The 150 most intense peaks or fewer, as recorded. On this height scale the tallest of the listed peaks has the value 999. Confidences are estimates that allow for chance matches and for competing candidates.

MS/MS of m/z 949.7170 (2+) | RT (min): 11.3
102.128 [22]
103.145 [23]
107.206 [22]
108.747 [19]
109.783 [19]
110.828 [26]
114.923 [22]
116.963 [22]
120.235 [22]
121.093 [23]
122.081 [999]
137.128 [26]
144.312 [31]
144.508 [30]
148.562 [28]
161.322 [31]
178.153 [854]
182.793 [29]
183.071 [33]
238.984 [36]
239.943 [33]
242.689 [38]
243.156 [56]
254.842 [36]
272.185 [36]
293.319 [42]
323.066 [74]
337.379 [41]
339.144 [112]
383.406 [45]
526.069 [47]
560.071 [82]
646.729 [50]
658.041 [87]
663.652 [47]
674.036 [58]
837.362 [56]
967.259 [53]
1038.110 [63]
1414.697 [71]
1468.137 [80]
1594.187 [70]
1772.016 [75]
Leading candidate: not identified

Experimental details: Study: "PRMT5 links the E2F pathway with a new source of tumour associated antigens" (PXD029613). The biological source of the sample is Homo sapiens. Recorded for this sample: strain: HCT116; material: colon cancer cells. The peptides were measured without protease digestion. The experiment used Orbitrap Fusion Lumos as its mass spectrometer.